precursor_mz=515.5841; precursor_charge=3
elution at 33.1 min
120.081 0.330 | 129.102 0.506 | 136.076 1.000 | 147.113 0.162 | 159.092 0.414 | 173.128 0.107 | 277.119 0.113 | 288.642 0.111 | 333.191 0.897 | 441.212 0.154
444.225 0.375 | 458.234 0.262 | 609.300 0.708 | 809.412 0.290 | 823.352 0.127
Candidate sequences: {"KTGGNYDSLFEWK": 0.99}
Mods: none
Elemental formula: C71H101N17O22
Theoretical neutral mass: 1543.7307 Da
Mass error: -0.2 ppm
Cleavages seen: 6 of 12
Source protein: Mucin, putative (BN1205_024730, B6KJG3)
Location: 418-430
Taxon: Toxoplasma gondii
Precursor neutral mass: 1543.730 Da
What each peak is: {"120.081": "immonium F", "129.102": "y1-H2O", "136.076": "immonium Y", "147.113": "y1", "159.092": "immonium W", "277.119": "int FE", "333.191": "y2", "441.212": "b5-NH3", "444.225": "y3-H2O", "458.234": "b5", "609.300": "y4", "809.412": "y6", "823.352": "b8"}

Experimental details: The sample originates from Toxoplasma gondii RH. Sample details: strain: RH Δku80 TATi; material: tachyzoites; treatment: biotin; dose: 150 µM; time: 24 h; medium: ED1 medium in human foreskin fibroblasts; extract: streptavidin pulldown. Enzyme used for proteolysis: trypsin. Data acquired on Q Exactive.